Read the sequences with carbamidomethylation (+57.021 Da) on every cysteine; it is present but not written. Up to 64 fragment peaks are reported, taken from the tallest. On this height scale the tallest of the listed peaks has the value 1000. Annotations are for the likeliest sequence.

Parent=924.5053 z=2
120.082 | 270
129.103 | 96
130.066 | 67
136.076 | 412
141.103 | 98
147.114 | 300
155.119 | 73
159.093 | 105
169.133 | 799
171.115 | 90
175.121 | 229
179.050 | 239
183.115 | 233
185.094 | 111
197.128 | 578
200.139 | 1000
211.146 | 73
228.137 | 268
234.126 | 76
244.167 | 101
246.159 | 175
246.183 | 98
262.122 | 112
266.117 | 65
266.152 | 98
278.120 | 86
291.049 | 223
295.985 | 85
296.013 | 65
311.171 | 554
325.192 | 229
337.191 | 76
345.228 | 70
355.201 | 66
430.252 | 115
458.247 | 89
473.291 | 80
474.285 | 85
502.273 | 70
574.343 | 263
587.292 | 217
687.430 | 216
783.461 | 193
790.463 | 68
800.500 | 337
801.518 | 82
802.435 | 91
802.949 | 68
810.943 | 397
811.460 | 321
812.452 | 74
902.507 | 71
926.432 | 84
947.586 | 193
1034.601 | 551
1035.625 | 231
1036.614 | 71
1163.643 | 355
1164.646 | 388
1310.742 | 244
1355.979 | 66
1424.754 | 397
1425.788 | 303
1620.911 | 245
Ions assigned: 120.08 (imm. F), 175.12 (y(1)), 200.14 (a(2)), 228.14 (b(2)), 246.16 (y(2)), 325.19 (b(3)), 345.23 (y(3)), 458.25 (int(PVNF)), 473.29 (y(4)), 474.29 (y(8)²⁺), 574.34 (y(5)), 587.29 (int(PVNFE)), 687.43 (y(6)), 783.46 (y(7)-NH3), 800.50 (y(7)), 802.44 (y(14)-NH3²⁺), 810.94 (y(14)²⁺), 947.59 (y(8)), 1034.60 (y(9)), 1163.64 (y(10)), 1164.65 (y(10)+i), 1310.74 (y(11)), 1424.75 (y(12)), 1620.91 (y(14))
Hits:
1. NLPVNFESFLLTQVAR (99%)
Theoretical neutral mass: 1846.9941 Da; Matched intensity: 50%; Backbone bonds with an ion: 14 of 15; Source protein: Double-stranded RNA-binding protein Staufen homolog 1 (Stau1, Q3UKX3); Residues: 206-221; Taxon: Mus musculus

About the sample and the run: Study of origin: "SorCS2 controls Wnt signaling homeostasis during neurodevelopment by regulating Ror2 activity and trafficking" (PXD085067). Organism of origin: Mus musculus. Conditions of this sample: extract: Ror2 immunoprecipitation; treatment: vehicle; method: nanoLC-MS/MS, Q Exactive, data-dependent HCD. The protease used was trypsin.